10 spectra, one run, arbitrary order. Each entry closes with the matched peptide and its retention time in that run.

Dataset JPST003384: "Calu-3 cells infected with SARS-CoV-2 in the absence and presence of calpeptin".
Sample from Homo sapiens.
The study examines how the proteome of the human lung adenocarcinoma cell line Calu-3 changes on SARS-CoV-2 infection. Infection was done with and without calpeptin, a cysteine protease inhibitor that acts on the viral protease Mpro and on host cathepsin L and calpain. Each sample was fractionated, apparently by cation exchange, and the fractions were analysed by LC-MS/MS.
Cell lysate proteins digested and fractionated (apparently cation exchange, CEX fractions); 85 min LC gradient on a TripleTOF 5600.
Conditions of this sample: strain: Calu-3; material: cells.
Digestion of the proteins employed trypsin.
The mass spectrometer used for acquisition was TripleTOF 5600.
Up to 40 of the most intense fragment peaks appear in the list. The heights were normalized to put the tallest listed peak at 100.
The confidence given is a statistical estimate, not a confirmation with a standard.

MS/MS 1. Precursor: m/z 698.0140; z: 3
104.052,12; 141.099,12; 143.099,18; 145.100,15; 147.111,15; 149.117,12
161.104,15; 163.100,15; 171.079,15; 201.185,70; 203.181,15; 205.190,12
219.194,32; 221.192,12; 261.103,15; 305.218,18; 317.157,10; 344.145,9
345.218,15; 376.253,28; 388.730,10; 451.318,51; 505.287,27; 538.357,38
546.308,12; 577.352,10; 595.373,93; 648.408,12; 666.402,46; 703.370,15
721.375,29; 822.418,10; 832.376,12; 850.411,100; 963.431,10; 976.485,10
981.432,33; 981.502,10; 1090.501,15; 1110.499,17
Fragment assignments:
451.318: y1
538.357: y2
595.373: y3
666.402: y4
376.253: b1
505.287: b2
721.375: b4
850.411: b5
981.432: b6
1110.499: b7
577.352: y3-H2O
648.408: y4-H2O
388.730: y5-H2O^2
703.370: b4-H2O
963.431: b6-H2O
822.418: a5
104.052: imm M
First choice: [iTRAQ8plex]-AESEEMETSQAGSK[iTRAQ8plex]
How sure: high
Retention time: 29.0 min

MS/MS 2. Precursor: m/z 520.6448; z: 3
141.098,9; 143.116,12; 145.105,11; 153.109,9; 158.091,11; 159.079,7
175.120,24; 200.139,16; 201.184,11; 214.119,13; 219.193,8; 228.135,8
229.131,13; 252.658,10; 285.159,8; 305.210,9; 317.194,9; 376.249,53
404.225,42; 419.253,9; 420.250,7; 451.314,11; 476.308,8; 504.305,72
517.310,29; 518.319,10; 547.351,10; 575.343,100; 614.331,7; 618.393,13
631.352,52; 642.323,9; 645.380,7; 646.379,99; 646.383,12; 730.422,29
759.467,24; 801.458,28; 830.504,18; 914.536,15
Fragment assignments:
175.120: y1
317.194: y3
404.225: y4
517.310: y5
631.352: y6
730.422: y7
801.458: y8
914.536: y9
376.249: b1
504.305: b2
575.343: b3
646.383: b4
759.467: b5
830.504: b6
158.091: y1-NH3
229.131: y2-NH3
614.331: y6-NH3
547.351: a3
200.139: int NI-CO
214.119: int VN
228.135: int NI
305.210: whole tag
First choice: [iTRAQ8plex]-AQAALAVNISAAR
How sure: high
Retention time: 41.4 min

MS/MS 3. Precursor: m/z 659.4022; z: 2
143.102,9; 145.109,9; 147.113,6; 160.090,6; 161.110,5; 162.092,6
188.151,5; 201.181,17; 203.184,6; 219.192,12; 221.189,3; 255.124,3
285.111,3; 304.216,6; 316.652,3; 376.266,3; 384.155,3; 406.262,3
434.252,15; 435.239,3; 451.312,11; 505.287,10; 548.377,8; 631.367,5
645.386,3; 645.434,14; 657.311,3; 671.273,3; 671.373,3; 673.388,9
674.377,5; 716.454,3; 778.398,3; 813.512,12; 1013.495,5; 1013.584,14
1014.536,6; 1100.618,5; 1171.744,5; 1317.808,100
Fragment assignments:
451.312: y1
548.377: y2
645.434: y3
716.454: y4
813.512: y5
434.252: b1
505.287: b2
673.388: b4
406.262: a1
645.386: a4
First choice: [iTRAQ8plex]-EAPAPPK[iTRAQ8plex]
How sure: high
Retention time: 27.3 min

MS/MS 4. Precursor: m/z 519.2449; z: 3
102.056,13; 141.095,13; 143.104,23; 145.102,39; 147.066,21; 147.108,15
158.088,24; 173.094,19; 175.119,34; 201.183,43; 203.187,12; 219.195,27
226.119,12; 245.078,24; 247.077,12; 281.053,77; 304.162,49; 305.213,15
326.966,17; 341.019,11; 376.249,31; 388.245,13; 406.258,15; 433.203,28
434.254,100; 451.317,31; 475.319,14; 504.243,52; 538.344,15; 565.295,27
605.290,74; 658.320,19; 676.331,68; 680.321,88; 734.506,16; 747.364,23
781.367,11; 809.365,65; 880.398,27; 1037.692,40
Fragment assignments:
175.119: y1
304.162: y2
433.203: y3
504.243: y4
605.290: y5
676.331: y6
747.364: y7
434.254: b1
565.295: b2
680.321: b3
809.365: b4
880.398: b5
658.320: y6-H2O
406.258: a1
781.367: a4
173.094: int AT
245.078: int DE
102.056: imm E
305.213: whole tag
First choice: [iTRAQ8plex]-EMDEAATAEER
How sure: high
Retention time: 29.2 min

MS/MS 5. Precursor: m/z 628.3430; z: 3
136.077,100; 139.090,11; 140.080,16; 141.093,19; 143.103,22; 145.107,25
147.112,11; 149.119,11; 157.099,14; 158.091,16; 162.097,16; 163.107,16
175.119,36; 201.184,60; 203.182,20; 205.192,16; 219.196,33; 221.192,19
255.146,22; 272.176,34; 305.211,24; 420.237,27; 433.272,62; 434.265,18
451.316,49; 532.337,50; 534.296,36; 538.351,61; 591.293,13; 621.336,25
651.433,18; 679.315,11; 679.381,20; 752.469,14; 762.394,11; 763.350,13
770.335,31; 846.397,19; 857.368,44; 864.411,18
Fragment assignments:
451.316: y1
538.351: y2
651.433: y3
752.469: y4
433.272: b1
532.337: b2
679.381: b3
305.211: whole tag
First choice: [iTRAQ8plex]-QVM[Oxidation]M[Oxidation]FSATLSK[iTRAQ8plex]
How sure: high
Retention time: 39.8 min

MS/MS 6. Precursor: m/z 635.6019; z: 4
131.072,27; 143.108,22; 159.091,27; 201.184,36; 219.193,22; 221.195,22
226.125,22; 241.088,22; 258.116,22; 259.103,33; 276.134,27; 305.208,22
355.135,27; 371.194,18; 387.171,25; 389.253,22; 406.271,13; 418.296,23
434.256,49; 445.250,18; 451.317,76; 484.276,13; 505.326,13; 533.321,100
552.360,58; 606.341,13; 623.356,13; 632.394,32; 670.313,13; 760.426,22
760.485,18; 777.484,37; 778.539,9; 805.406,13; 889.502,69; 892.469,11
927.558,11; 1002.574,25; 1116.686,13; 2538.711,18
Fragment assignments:
451.317: y1
552.360: y2
777.484: y4
434.256: b1
533.321: b2
632.394: b3
889.502: b5
1002.574: b6
505.326: a2
276.134: int QF
371.194: int QEI
484.276: int QEIL
First choice: [iTRAQ8plex]-EVVQEILQFQEDPQTK[iTRAQ8plex]
How sure: high
Retention time: 56.7 min

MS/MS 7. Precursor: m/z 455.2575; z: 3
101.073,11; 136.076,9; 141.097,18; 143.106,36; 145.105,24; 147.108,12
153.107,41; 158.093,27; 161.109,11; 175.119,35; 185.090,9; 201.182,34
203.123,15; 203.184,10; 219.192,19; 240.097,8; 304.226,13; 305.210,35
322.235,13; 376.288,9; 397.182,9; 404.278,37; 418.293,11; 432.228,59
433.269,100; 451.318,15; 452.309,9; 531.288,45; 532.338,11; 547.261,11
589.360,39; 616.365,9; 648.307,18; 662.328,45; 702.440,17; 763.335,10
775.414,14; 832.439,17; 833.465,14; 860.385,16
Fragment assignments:
175.119: y1
531.288: y4
662.328: y5
775.414: y6
832.439: y7
433.269: b1
532.338: b2
589.360: b3
702.440: b4
158.093: y1-NH3
305.210: whole tag
First choice: [iTRAQ8plex]-QVGLMVQER
How sure: fairly high
Retention time: 36.2 min

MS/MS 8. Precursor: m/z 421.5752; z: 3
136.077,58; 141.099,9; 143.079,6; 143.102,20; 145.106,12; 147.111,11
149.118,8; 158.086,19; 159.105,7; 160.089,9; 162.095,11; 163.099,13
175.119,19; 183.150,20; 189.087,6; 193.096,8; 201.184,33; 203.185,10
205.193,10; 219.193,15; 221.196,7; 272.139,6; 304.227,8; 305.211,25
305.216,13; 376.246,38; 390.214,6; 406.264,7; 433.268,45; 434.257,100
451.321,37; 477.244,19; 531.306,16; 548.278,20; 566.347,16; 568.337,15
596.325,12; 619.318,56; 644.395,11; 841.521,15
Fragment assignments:
175.119: y1
390.214: y3
477.244: y4
548.278: y5
619.318: y6
434.257: b1
531.306: b2
644.395: b3
272.139: y2-NH3
406.264: a1
305.216: whole tag
First choice: [iTRAQ8plex]-EPIAASTNR
How sure: fairly high
Retention time: 25.9 min

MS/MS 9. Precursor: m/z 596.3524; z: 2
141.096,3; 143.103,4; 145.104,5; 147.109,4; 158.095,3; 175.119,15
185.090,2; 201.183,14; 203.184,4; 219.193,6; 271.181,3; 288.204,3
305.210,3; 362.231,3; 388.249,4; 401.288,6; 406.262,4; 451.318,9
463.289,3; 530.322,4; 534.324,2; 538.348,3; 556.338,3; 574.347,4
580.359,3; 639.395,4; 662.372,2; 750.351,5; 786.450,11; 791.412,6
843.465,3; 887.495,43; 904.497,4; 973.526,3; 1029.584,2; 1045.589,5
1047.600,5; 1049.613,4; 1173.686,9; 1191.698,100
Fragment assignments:
175.119: y1
288.204: y2
401.288: y3
530.322: y4
786.450: y7
406.262: b1
463.289: b2
534.324: b3
662.372: b4
791.412: b5
904.497: b6
158.095: y1-NH3
271.181: y2-NH3
1191.698: p
First choice: [iTRAQ8plex]-TGAQELLR
How sure: high
Retention time: 33.6 min

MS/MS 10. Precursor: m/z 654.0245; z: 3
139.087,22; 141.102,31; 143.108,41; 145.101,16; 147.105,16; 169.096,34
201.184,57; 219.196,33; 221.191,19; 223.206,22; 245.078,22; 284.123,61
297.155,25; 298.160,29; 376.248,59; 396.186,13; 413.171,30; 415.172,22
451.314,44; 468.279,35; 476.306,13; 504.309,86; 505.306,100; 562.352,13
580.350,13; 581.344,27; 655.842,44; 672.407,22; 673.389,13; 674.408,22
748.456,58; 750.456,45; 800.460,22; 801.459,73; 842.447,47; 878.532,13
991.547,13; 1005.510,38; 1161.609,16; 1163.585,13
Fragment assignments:
451.314: y1
580.350: y2
748.456: y4
376.248: b1
504.309: b2
672.407: b4
800.460: b5
562.352: y2-H2O
476.306: a2
284.123: int PAD
297.155: int QPA
First choice: [iTRAQ8plex]-AQPAQPADEPAEK[iTRAQ8plex]
How sure: high
Retention time: 27.6 min